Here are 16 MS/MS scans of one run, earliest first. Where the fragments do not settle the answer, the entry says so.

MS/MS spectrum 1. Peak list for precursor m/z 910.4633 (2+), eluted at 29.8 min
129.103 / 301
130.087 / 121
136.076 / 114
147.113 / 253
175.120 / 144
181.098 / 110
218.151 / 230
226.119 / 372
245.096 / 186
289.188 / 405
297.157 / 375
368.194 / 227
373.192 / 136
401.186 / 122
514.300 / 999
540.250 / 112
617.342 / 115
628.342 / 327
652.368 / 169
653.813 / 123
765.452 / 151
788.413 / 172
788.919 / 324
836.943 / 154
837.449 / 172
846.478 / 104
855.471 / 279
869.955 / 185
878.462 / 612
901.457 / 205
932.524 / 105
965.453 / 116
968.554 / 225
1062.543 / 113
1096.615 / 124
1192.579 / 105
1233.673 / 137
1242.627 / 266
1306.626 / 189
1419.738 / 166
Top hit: no confident match

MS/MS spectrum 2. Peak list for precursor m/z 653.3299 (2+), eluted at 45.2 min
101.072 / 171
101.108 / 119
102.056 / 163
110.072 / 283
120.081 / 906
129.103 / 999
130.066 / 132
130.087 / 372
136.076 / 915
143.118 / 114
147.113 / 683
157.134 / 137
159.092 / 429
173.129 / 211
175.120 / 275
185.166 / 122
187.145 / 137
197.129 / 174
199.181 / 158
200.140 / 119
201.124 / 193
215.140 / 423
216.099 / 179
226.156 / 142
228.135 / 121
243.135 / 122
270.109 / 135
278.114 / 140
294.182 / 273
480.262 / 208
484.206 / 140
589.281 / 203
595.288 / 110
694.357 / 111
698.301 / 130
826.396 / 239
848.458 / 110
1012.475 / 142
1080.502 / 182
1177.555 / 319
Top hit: KPGDVDVDWFK (likely)
Peak annotations: [(101.108, "a_1"), (120.081, "immonium F"), (129.103, "y_1-H2O"), (130.087, "y_1-NH3"), (147.113, "y_1"), (159.092, "immonium W"), (226.156, "b_2"), (270.109, "int. PGD"), (294.182, "y_2"), (480.262, "y_3"), (484.206, "int. PGDVD"), (589.281, "y_10 2+"), (595.288, "y_4"), (694.357, "y_5"), (826.396, "b_8"), (1012.475, "b_9"), (1080.502, "y_9"), (1177.555, "y_10")]

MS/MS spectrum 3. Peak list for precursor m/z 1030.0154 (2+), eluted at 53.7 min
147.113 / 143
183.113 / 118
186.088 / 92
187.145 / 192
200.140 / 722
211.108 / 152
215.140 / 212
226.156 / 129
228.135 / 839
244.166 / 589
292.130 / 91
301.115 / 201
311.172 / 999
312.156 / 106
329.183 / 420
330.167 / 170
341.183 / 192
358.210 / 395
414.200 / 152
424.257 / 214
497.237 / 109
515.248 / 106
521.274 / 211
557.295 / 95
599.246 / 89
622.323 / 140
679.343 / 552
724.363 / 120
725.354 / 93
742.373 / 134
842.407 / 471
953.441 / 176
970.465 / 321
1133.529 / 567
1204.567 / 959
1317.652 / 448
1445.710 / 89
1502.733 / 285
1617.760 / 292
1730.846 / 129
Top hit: IGGTEVGQK[Methyl]ITAGM[Oxidation]SSMSFK (long shot); alternatively IGGTEVGQK[Methyl]ITAGMSSM[Oxidation]SFK (long shot)
The doubt is over which residue is modified.
Peak annotations (best match): [(147.113, "y_1"), (200.140, "a_3"), (228.135, "b_3"), (311.172, "b_4-H2O"), (312.156, "int. TEV-H2O"), (329.183, "b_4"), (330.167, "int. TEV"), (414.200, "int. EVGQ"), (557.295, "b_6"), (724.363, "b_8-H2O"), (725.354, "b_8-NH3"), (742.373, "b_8"), (1317.652, "y_12"), (1445.710, "y_13"), (1502.733, "y_14"), (1730.846, "y_16")]

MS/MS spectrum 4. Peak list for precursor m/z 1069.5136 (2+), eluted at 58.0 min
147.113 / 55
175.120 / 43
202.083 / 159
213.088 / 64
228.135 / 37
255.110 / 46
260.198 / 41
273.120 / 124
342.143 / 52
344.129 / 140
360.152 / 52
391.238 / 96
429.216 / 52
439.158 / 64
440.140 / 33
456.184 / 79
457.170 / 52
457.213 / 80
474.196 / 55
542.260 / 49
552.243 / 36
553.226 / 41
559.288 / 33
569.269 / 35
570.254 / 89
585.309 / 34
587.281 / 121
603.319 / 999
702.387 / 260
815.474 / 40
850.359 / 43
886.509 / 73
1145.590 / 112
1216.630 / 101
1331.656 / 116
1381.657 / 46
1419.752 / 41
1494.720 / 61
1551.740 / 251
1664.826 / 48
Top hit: NTGVTFDDVAGVDEAKEELK via the M+1 peak (likely); alternatively DTGVTFDDVAGVDEAKEELK (long shot)
Different peptides fit this precursor.
Peak annotations (best match): [(147.113, "y_1"), (255.110, "b_3-H2O"), (260.198, "y_2"), (273.120, "b_3"), (559.288, "y_10 2+"), (850.359, "b_8")]

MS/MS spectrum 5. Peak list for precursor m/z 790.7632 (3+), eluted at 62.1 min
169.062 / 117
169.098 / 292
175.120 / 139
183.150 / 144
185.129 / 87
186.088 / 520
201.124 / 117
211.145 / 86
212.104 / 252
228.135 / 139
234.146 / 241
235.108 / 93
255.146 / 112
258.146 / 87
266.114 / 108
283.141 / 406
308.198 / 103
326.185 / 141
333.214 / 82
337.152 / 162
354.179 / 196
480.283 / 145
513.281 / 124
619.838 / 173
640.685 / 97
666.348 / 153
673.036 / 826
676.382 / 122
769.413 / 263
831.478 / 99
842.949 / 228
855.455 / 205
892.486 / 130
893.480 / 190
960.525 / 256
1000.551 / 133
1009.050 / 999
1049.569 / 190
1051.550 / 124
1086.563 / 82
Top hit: no confident match

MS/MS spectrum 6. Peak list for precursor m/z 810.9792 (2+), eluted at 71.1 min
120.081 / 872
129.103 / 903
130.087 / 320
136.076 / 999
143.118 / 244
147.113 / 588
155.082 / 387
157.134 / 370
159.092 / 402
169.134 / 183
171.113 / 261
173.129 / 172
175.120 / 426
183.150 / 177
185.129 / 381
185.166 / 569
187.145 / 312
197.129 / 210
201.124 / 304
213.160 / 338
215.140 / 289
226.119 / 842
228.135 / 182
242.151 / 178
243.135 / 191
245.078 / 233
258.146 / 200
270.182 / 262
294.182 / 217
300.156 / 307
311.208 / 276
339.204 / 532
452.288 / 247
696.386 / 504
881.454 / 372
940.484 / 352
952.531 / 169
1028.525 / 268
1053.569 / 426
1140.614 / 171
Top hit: LIPGALLELM[Oxidation]YIQK via the M+3 peak (very likely)
Bond coverage: 5 of 13
Peak annotations: [(129.103, "y_1-H2O"), (130.087, "y_1-NH3"), (136.076, "immonium Y"), (147.113, "y_1"), (226.119, "int. PGA"), (242.151, "int. GAL"), (258.146, "y_2-NH3"), (339.204, "int. IPGA"), (452.288, "b_5"), (696.386, "y_12 2+"), (940.484, "y_7"), (1053.569, "y_8")]

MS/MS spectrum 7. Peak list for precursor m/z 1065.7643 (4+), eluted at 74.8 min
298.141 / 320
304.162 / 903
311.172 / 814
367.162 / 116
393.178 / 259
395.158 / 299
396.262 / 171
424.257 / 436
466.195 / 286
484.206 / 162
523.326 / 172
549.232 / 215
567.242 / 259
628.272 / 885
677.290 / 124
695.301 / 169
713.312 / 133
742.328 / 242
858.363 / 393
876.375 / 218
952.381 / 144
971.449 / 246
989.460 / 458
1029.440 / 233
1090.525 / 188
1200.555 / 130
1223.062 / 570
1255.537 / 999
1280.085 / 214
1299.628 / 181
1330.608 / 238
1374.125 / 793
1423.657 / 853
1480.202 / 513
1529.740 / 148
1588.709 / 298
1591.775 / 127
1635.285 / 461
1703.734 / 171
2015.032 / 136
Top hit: EGPEATQYLPNVIVSTNPYIRPDDYGIPESAEHWDER via the M+2 peak (very likely)
Bond coverage: 17 of 36
Peak annotations: [(298.141, "int. PEA"), (304.162, "y_2"), (311.172, "int. PNV"), (393.178, "int. TQY"), (395.158, "b_4-H2O"), (424.257, "int. LPNV"), (466.195, "b_5-H2O"), (484.206, "b_5"), (523.326, "int. PNVIV"), (567.242, "b_6-H2O"), (628.272, "y_10 2+"), (695.301, "b_7-H2O"), (713.312, "b_7"), (742.328, "y_5"), (858.363, "b_8-H2O"), (876.375, "b_8"), (971.449, "b_9-H2O"), (989.460, "b_9"), (1029.440, "y_8"), (1090.525, "y_28 3+"), (1200.555, "b_11"), (1223.062, "y_20 2+"), (1255.537, "y_10"), (1280.085, "y_21 2+"), (1299.628, "b_12"), (1330.608, "y_22 2+"), (1374.125, "y_23 2+"), (1423.657, "y_24 2+"), (1480.202, "y_25 2+"), (1529.740, "y_26 2+"), (1588.709, "y_13"), (1635.285, "y_28 2+"), (1703.734, "y_14")]

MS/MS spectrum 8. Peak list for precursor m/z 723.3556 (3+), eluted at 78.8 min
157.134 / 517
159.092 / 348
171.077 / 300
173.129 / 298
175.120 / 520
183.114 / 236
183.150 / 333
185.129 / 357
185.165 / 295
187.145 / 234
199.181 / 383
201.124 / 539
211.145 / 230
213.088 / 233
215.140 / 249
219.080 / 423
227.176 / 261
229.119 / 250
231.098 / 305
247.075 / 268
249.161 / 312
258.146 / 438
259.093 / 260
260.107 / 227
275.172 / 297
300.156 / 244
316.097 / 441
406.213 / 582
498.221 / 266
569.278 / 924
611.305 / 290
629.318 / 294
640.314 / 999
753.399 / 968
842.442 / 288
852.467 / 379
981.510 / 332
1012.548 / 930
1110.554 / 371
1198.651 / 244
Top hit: not identified

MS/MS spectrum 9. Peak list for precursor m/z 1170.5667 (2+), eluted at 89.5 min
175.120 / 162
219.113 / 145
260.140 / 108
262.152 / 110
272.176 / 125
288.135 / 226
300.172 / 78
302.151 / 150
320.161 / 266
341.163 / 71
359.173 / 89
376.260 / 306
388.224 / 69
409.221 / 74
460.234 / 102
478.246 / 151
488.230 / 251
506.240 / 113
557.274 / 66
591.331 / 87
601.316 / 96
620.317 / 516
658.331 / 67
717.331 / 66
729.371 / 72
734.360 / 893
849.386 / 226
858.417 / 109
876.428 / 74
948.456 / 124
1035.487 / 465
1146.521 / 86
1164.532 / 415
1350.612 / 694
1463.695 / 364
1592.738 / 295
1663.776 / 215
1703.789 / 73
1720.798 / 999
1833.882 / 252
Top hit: FATWIGAELWESVDNPNFSR via the M+1 peak (near certain)
Bond coverage: 17 of 19
Peak annotations: [(175.120, "y_1"), (219.113, "b_2"), (260.140, "int. TW-CO"), (262.152, "y_2"), (272.176, "int. WI-CO"), (288.135, "int. TW"), (300.172, "int. WI"), (302.151, "b_3-H2O"), (320.161, "b_3"), (341.163, "int. ATW-H2O"), (359.173, "int. ATW"), (409.221, "y_3"), (478.246, "a_4"), (488.230, "b_4-H2O"), (506.240, "b_4"), (601.316, "b_5-H2O"), (620.317, "y_5"), (658.331, "b_6-H2O"), (717.331, "y_6-NH3"), (729.371, "b_7-H2O"), (734.360, "y_6"), (849.386, "y_7"), (858.417, "b_8-H2O"), (876.428, "b_8"), (948.456, "y_8"), (1035.487, "y_9"), (1146.521, "y_10-H2O"), (1164.532, "y_10"), (1350.612, "y_11"), (1463.695, "y_12"), (1592.738, "y_13"), (1663.776, "y_14"), (1720.798, "y_15"), (1833.882, "y_16")]

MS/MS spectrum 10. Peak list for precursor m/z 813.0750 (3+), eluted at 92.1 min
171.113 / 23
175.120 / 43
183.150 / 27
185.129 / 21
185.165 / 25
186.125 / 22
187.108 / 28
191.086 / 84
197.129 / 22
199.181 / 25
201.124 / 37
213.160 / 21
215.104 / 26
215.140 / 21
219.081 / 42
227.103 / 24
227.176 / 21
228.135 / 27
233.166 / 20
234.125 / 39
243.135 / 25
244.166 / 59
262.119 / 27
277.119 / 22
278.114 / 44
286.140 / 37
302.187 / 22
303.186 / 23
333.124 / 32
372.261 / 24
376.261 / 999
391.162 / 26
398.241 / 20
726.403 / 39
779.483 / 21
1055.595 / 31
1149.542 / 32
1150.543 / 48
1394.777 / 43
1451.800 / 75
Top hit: AM[Oxidation]NFEYNVGPELEFFLFKPK via the M+1 peak (very likely)
Bond coverage: 8 of 19
Peak annotations: [(191.086, "a_2"), (219.081, "b_2"), (244.166, "y_2"), (333.124, "b_3"), (372.261, "y_3"), (391.162, "int. NFE"), (726.403, "y_12 2+"), (779.483, "y_6"), (1055.595, "y_8"), (1394.777, "y_11"), (1451.800, "y_12")]

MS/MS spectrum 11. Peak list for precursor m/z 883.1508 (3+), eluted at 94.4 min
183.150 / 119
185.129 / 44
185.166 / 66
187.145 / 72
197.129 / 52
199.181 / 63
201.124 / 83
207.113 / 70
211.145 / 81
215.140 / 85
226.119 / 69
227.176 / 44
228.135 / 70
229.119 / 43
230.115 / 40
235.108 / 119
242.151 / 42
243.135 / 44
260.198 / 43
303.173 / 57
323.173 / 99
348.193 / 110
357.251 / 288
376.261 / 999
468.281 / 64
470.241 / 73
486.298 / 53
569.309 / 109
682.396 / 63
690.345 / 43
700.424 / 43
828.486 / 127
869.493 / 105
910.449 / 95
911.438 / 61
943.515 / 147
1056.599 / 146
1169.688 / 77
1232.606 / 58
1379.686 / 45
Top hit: LTYQVTFSKTTNSSKPGVVEGYLK (long shot); alternatively GVIVYPEIMLPIISTEQEFN[Deamidated]LLK (long shot)
Peak annotations (best match): [(187.145, "a_2"), (197.129, "b_2-H2O"), (215.140, "b_2"), (260.198, "y_2"), (943.515, "y_9-H2O")]

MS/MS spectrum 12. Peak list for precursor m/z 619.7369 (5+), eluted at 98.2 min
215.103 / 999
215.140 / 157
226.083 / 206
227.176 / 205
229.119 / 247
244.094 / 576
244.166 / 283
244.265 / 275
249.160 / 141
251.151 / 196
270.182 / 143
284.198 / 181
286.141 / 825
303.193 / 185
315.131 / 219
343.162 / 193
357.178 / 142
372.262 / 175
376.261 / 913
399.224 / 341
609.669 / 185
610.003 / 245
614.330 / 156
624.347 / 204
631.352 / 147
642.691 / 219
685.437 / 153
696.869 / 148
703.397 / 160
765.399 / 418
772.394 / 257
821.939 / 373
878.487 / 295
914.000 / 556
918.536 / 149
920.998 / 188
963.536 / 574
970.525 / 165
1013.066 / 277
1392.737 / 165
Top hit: DIALVDQANEVIAVLHLEEIFHHDKPK via the M+1 peak (very likely)
Bond coverage: 9 of 26
Peak annotations: [(229.119, "b_2"), (244.166, "y_2"), (284.198, "int. ALV"), (315.131, "int. DQA"), (343.162, "int. VDQ"), (372.262, "y_3"), (399.224, "int. ALVD"), (624.347, "y_5"), (642.691, "y_16 3+"), (696.869, "y_11 2+"), (765.399, "y_12 2+"), (821.939, "y_13 2+"), (963.536, "y_16 2+"), (1013.066, "y_17 2+"), (1392.737, "y_11")]

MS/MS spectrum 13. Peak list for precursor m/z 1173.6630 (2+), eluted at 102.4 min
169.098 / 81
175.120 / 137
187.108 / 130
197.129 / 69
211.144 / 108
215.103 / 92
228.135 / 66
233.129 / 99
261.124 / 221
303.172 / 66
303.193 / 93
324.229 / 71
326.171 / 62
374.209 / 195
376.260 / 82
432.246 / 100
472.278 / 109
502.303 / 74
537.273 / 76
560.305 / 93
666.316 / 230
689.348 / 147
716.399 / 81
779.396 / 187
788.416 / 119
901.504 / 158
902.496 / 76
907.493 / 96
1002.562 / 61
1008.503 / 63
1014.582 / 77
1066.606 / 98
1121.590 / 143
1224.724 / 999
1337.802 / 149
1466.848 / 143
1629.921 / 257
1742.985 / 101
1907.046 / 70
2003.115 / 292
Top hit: DVKPYLYEIPLILVEQGLDK via the M+1 peak (near certain)
Bond coverage: 13 of 19
Peak annotations: [(187.108, "a_2"), (211.144, "int. IP"), (215.103, "b_2"), (233.129, "int. PY-CO"), (261.124, "int. PY"), (324.229, "int. IPL"), (326.171, "b_3-NH3"), (374.209, "int. PYL"), (432.246, "y_4"), (502.303, "int. KPYL"), (537.273, "int. PYLY"), (560.305, "y_5"), (666.316, "int. PYLYE"), (689.348, "y_6"), (716.399, "b_6"), (779.396, "int. PYLYEI"), (788.416, "y_7"), (901.504, "y_8"), (1008.503, "b_8"), (1014.582, "y_9"), (1121.590, "b_9"), (1224.724, "y_11"), (1337.802, "y_12"), (1466.848, "y_13"), (1629.921, "y_14"), (1742.985, "y_15"), (2003.115, "y_17")]

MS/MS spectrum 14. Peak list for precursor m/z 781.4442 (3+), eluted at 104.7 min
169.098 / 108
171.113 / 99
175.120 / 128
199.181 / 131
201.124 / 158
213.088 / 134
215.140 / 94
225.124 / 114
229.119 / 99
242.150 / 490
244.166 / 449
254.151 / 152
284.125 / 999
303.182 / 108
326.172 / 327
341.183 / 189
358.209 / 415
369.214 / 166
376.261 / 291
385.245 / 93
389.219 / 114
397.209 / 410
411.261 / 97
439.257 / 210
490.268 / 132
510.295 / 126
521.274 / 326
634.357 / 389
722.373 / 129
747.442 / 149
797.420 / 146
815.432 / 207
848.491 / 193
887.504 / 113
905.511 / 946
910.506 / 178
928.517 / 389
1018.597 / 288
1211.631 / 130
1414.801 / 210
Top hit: no confident match

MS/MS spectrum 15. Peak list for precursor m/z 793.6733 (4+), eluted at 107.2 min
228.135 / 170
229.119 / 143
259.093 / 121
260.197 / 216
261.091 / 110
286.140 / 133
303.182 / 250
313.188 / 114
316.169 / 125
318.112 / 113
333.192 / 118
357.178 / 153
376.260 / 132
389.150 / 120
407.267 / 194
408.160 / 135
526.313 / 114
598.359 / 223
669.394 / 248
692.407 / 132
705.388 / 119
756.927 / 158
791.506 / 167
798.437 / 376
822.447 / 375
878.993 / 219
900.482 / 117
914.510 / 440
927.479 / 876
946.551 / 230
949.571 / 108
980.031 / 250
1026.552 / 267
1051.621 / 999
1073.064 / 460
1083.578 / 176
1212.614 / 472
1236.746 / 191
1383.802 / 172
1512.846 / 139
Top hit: KINEIAEEVGEMALMEFGKPYGTLLFLK via the M+1 peak (near certain)
Bond coverage: 17 of 27
Peak annotations: [(228.135, "int. IN"), (229.119, "int. EV"), (259.093, "int. EE"), (260.197, "y_2"), (261.091, "int. EM"), (286.140, "int. EVG"), (316.169, "int. MAL"), (318.112, "int. GEM"), (333.192, "int. FGK"), (357.178, "int. INE"), (389.150, "int. GEMA"), (407.267, "y_3"), (408.160, "int. MEF"), (526.313, "y_9 2+"), (598.359, "b_5"), (669.394, "b_6"), (692.407, "y_12 2+"), (756.927, "y_13 2+"), (791.506, "y_7"), (798.437, "b_7"), (822.447, "y_14 2+"), (878.993, "y_15 2+"), (914.510, "y_16 2+"), (927.479, "b_8"), (980.031, "y_17 2+"), (1026.552, "b_9"), (1051.621, "y_9"), (1073.064, "y_19 2+"), (1083.578, "b_10"), (1212.614, "b_11"), (1236.746, "y_11"), (1383.802, "y_12"), (1512.846, "y_13")]

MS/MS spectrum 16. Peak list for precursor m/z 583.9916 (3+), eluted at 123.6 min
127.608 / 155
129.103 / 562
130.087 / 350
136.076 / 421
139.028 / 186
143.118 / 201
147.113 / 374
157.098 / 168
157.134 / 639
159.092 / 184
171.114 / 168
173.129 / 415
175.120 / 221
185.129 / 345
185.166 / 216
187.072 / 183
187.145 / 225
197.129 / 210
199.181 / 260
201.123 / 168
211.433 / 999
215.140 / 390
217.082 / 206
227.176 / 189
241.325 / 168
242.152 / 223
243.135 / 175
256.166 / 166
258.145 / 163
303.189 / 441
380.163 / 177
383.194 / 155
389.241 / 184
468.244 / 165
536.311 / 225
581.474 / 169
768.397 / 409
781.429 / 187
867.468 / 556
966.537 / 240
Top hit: ALADELAVVVTMFLEK via the M+1 peak (near certain)
Bond coverage: 8 of 15
Peak annotations: [(129.103, "y_1-H2O"), (130.087, "y_1-NH3"), (147.113, "y_1"), (157.134, "a_2"), (185.129, "b_2"), (256.166, "b_3"), (258.145, "y_2-H2O"), (380.163, "int. TMF"), (389.241, "y_3"), (536.311, "y_4"), (768.397, "y_6"), (867.468, "y_7"), (966.537, "y_8")]

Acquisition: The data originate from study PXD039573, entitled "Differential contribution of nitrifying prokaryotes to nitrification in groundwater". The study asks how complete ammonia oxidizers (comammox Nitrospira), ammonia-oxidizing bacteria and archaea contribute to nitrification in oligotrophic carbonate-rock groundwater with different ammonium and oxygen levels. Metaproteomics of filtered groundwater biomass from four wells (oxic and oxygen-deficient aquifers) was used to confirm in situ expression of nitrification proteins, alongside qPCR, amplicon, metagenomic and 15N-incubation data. Sample details: material: groundwater filter biomass (0.2 µm); setting: karstic carbonate rock aquifer groundwater; extract: phenol-chloroform protein extract, in-gel tryptic digest. Proteolysis: trypsin. Instrument used: Q Exactive HF. Fragmentation used: HCD.